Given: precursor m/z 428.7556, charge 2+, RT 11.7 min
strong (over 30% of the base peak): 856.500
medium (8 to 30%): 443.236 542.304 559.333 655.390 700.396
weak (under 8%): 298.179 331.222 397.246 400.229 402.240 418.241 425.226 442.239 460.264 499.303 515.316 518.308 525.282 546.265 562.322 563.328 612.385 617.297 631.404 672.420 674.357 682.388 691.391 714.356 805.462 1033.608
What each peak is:
- b3, 298.179
- y2, 331.222
- b4, 397.246
- y3-NH3, 443.236
- y3, 460.264
- y4-NH3, 542.304
- y4, 559.333
- y5-NH3, 655.390
- y5, 672.420
- b6, 682.388
- parent, 856.500
Potential peptides:
1. (+27.99)-GVIVERR, 0.85
2. something else, 0.15
Theoretical neutral mass: 855.4927 Da | Error: +4.7 ppm | Explained intensity: 77% | Cleavages seen: 5 of 6 | Protein match: Solute carrier family 12 member 5 (Slc12a5, Q91V14) | Organism: Mus musculus | Measured neutral mass: 855.497 Da | Residues whose order the peaks leave open: G1-V2

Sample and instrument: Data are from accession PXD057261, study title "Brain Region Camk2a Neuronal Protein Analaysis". The analysed material came from Mus musculus. Sample conditions: extract: BONCAT-labelled protein enrichment (DBCO beads). The digest was prepared with trypsin. For these measurements the instrument was timsTOF Pro.